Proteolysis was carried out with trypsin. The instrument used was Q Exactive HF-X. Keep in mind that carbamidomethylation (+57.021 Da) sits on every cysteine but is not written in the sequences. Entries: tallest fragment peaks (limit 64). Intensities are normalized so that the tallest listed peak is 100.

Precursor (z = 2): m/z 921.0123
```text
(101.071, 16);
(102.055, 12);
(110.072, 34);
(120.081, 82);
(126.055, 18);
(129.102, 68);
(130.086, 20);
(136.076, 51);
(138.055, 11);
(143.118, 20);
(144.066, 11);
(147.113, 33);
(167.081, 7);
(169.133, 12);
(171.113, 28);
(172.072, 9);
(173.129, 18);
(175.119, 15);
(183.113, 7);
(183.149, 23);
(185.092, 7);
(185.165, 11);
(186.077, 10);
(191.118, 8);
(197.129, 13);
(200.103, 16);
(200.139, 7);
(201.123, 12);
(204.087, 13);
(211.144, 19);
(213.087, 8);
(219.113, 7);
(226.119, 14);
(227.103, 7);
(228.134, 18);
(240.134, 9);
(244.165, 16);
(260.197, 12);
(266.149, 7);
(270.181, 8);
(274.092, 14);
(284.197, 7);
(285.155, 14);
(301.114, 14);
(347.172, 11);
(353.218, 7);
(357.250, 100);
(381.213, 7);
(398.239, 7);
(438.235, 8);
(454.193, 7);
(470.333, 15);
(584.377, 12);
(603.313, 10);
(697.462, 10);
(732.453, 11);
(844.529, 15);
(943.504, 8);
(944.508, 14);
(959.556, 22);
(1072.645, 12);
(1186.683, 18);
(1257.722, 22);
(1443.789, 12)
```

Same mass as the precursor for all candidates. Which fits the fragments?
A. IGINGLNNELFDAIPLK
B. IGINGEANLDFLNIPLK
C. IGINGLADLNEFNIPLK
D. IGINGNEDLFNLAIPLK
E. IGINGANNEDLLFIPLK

Best fit: B

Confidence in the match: almost certain, 99%
Matched peaks: y1 at 147.11; y2 at 260.20; y3 at 357.25; y4 at 470.33; y5 at 584.38; y6 at 697.46; y7 at 844.53; y8 at 959.56; y9 at 1072.65; y10 at 1186.68; y11 at 1257.72; y13 at 1443.79; b2 at 171.11; b3 at 284.20; b4 at 398.24; y1-H2O at 129.10; y1-NH3 at 130.09; b4-NH3 at 381.21; b5-NH3 at 438.24; a2 at 143.12; int(NG) at 172.07; int(IP-CO) at 183.15; int(IN-CO) at 200.14; int(IP) at 211.14; int(IN) at 228.13; int(GIN) at 285.16; int(NGE) at 301.11; E immonium at 102.06; F immonium at 120.08